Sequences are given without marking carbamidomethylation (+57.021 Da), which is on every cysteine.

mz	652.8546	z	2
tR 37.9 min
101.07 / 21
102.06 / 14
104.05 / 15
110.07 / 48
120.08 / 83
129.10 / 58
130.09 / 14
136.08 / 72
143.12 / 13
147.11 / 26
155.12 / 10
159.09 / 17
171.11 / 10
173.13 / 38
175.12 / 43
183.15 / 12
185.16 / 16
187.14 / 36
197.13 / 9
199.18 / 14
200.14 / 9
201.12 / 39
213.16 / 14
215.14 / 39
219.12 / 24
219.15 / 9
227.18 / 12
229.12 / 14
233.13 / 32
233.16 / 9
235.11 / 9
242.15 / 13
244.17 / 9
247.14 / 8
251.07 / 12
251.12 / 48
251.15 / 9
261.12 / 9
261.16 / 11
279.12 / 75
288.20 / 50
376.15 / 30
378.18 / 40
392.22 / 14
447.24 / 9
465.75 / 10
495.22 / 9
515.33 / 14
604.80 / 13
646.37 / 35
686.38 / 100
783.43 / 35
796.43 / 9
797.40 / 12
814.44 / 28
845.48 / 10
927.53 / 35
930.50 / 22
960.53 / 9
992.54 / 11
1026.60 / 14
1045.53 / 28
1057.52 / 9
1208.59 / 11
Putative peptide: MFVLQPVSDIR
Confidence: secure, 99%
Other candidates: none
Precursor error: -0.9 ppm
Share of listed intensity explained: 37%
Residues the ladder does not order: M1-F2, P6-D9
Peak annotations: 175.12 [y(1)], 288.20 [y(2)], 686.38 [y(6)], 814.44 [y(7)], 927.53 [y(8)], 1026.60 [y(9)], 279.12 [b(2)], 378.18 [b(3)], 796.43 [y(7)-H2O], 251.12 [a(2)], 101.07 [imm Q], 104.05 [imm M], 120.08 [imm F]

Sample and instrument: The sample was obtained from Pocillopora acuta. Sample details: material: whole larvae (pool of 10); time: stage 4 settler. The enzyme used for digestion was trypsin. Instrument: Q Exactive HF, HCD.